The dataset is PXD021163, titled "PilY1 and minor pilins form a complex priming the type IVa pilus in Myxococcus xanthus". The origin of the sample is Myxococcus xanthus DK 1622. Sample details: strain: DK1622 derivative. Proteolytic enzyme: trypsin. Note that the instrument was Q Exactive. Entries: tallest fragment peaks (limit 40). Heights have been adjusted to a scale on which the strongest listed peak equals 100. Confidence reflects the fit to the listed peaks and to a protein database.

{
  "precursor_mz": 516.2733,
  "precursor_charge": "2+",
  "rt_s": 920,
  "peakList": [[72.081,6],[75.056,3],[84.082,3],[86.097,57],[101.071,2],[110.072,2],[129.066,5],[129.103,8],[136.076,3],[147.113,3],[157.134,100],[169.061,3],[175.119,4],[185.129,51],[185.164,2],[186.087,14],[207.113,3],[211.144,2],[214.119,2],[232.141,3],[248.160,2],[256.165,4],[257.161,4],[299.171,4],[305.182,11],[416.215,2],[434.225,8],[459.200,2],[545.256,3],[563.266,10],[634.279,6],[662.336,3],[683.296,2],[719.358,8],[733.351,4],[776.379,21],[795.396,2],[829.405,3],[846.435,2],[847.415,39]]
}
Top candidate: ALAGGVEEGTK
How sure: confident, 99%
Alternatives: none in contention
Molecular formula: C43H74N12O17 | Precursor mass error: +2.5 ppm | Explained intensity: 89% | Taxon: Myxococcus xanthus | Precursor neutral mass: 1030.532 Da | Order not fixed by the main ion series: A1-L2
What each peak is:
ion	m/z
imm(V)	72.08
imm(K-NH3)	84.08
imm(L/I)	86.10
internal AG-CO	101.07
internal AG	129.07
y1-H2O	129.10
y1	147.11
a2	157.13
b2	185.13
internal AGG	186.09
internal GGV	214.12
y2	248.16
b3	256.17
internal LAGG	299.17
y3	305.18
y4-H2O	416.22
y4	434.23
y5-H2O	545.26
y5	563.27
y6	662.34
y7	719.36
y8	776.38
y9-H2O	829.41
y9	847.42